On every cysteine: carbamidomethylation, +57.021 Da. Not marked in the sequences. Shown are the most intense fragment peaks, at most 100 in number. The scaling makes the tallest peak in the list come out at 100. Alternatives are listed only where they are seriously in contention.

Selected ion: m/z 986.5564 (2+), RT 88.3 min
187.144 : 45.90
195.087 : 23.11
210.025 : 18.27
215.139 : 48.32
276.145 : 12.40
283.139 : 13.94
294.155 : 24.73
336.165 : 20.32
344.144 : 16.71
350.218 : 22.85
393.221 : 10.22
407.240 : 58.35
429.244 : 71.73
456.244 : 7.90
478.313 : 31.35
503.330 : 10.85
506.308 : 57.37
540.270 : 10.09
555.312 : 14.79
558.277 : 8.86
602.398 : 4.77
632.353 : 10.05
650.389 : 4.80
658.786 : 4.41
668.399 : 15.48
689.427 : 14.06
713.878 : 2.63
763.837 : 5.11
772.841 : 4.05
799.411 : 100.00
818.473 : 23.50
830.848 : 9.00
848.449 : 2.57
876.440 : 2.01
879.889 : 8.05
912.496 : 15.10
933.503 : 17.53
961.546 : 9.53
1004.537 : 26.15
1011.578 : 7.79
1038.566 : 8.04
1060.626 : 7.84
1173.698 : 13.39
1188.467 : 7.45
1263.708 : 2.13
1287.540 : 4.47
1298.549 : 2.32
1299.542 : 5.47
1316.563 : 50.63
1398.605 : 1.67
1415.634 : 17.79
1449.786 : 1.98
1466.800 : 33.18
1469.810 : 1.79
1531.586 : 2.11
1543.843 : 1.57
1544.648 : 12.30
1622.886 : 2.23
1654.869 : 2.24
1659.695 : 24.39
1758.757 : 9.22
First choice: VLHGVPGSTLVIPCLPGQK (0.90)
Modifications: only the fixed ones; Matched intensity: 47%; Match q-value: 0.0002; Protein: Plasma protease C1 inhibitor (LOC106602690, A0A1S3RGH0); Cleavage: one end was not made by the enzyme
What each peak is:
283.139  int. PGQ
294.155  int. HGV
350.218  b3
407.240  b4
429.244  y4
456.244  int. PGSTL
478.313  a5
506.308  b5
555.312  int. PGSTLV
799.411  y7
912.496  y8
961.546  b10
1173.698  b12
1449.786  y14-NH3
1466.800  y14
1622.886  y16

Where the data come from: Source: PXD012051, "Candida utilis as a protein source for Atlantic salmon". The sample is from Salmo salar. Sample details: material: blood plasma. The digestion used trypsin. Spectra from Q Exactive.